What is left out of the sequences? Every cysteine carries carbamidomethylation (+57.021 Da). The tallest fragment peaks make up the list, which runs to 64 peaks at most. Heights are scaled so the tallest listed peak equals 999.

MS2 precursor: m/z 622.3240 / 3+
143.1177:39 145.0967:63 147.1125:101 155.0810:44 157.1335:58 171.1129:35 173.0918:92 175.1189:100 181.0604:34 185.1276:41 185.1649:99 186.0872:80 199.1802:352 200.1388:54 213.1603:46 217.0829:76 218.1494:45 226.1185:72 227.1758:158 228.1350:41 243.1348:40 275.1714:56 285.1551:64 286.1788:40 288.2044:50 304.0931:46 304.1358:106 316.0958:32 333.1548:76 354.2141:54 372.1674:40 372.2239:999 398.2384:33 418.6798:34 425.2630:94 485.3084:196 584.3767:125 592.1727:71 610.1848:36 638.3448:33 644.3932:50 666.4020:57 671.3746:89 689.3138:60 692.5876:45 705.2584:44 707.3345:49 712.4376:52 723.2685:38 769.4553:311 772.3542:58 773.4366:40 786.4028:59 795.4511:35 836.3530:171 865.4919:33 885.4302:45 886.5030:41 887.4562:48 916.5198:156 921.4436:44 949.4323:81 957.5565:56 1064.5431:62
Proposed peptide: LLEGM(+15.99)EM(+15.99)IFGQVIPGAK
P(correct): 0.99
Chemical formula: C83H137N19O25S2
Calculated monoisotopic mass: 1863.9474 Da
Precursor mass error: +1.5 ppm
Explained intensity: 66%
Measured neutral mass: 1863.950 Da
Order taken from the database: E3-E6
Fragment annotation:
  372.2239 y4+
  199.1802 a2+
  769.4553 y8+
  485.3084 y5+
  836.3530 b7+
  227.1758 b2+
  916.5198 y9+
  584.3767 y6+
  147.1125 y1+
  185.1649 VI-CO internal
  949.4323 b8+
  186.0872 GQ internal
  333.1548 FGQ internal
  226.1185 PGA internal
  285.1551 GQV internal
  689.3138 b6+
  772.3542 b7-CH4SO+
  275.1714 y3+
  200.1388 y2-H2O+
  354.2141 y4-H2O+
  712.4376 y7+
  213.1603 VI internal
  218.1494 y2+
  155.0810 PG internal
  921.4436 a8+
  228.1350 QV internal
  243.1348 LE internal
  398.2384 GQVI internal

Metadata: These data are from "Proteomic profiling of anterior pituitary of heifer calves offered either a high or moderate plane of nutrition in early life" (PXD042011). Sample: Bos taurus. Conditions of this sample: material: anterior pituitary; time: 21 weeks of age. For digestion, trypsin was used. Mass spectrometer Q Exactive HF, fragmentation HCD.